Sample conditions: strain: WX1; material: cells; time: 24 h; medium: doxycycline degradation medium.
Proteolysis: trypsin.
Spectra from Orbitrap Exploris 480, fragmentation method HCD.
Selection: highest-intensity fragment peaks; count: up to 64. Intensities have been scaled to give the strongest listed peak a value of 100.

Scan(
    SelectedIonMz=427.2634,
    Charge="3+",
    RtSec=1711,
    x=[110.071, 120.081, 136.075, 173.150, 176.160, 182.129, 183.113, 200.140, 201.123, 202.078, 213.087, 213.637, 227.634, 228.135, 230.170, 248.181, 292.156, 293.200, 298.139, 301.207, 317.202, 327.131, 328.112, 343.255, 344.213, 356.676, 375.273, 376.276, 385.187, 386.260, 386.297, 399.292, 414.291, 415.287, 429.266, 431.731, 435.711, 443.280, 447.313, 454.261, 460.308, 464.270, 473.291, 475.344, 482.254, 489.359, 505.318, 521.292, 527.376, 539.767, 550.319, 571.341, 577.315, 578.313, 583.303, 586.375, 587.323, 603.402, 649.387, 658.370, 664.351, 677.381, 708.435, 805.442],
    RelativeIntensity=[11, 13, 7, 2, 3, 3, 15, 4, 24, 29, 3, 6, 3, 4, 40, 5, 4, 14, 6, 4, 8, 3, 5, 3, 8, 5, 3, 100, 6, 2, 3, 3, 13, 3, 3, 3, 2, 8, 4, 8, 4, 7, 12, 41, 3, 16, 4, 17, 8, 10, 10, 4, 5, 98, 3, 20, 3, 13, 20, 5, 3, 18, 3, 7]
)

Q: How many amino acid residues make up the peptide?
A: Length: 8 residues.

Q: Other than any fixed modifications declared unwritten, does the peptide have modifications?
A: Yes. What should be reported: a TMT 6/10/11-plex tag on the N-terminus and a TMT 6/10/11-plex tag on K8.

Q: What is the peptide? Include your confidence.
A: [TMT6plex]-SFGGVQVK[TMT6plex] 0.99

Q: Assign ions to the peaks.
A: y1 (376.276), y2 (475.344), y3 (603.402), b1 (317.202), b2 (464.270), b3 (521.292), b4 (578.313), b5 (677.381), b6 (805.442), y3-NH3 (586.375), a4 (550.319), a5 (649.387), int VQ-CO (200.140), int VQ (228.135), immonium F (120.081), intact tag (230.170)